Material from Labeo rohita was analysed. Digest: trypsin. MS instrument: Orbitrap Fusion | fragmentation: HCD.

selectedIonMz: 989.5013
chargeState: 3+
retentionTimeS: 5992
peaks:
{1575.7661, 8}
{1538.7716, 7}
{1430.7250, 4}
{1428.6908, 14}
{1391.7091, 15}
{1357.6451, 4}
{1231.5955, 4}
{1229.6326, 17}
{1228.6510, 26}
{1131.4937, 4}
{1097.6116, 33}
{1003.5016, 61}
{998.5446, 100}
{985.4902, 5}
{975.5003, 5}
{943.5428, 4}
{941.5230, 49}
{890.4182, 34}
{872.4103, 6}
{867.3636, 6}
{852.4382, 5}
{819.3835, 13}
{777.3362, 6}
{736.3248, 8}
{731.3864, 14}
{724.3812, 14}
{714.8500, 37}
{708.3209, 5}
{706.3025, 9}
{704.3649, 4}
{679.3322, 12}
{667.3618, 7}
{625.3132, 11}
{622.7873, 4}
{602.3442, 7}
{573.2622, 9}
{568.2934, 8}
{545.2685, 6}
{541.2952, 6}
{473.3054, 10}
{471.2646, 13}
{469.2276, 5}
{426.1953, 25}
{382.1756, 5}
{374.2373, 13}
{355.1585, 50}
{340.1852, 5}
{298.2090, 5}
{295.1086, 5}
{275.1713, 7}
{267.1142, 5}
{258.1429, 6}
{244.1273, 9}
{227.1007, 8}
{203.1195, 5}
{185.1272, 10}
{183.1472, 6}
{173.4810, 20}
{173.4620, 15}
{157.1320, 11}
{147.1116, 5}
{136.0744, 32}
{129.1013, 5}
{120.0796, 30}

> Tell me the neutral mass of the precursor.
2965.482 Da, calculated as (m/z − 1.00728) × 3.

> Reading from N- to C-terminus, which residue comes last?
Lysine, K.

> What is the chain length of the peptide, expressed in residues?
Peptide length = 27 residues.

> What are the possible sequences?
AILGGEYDALPEQAFYMVGPIEEVVQK
Estimated confidence: confident

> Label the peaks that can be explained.
120.0796: Imm-F
129.1013: y(1)-H2O
136.0744: Imm-Y
147.1116: y(1)
157.1320: a(2)
185.1272: b(2)
227.1007: internal PE
258.1429: y(2)-NH3
267.1142: internal YM-CO
275.1713: y(2)
295.1086: internal YM
298.2090: b(3)
340.1852: internal LPE
355.1585: internal PEQ
374.2373: y(3)
382.1756: internal AFY
426.1953: internal PEQA
469.2276: internal PIEE
471.2646: y(8) 2+
473.3054: y(4)
541.2952: b(6)
568.2934: internal PIEEV
573.2622: internal PEQAF
602.3442: y(5)
667.3618: internal PIEEVV
704.3649: b(7)
731.3864: y(6)
736.3248: internal PEQAFY
819.3835: b(8)
872.4103: b(9)-H2O
890.4182: b(9)
941.5230: y(8)
975.5003: a(10)
985.4902: b(10)-H2O
998.5446: y(9)
1003.5016: b(10)
1097.6116: y(10)
1228.6510: y(11)
1357.6451: b(13)
1391.7091: y(12)
1428.6908: b(14)
1538.7716: y(13)
1575.7661: b(15)

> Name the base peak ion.
The peak at m/z 998.5446 belongs to y(9), i.e. the last 9 residues (GPIEEVVQK), charge 1+.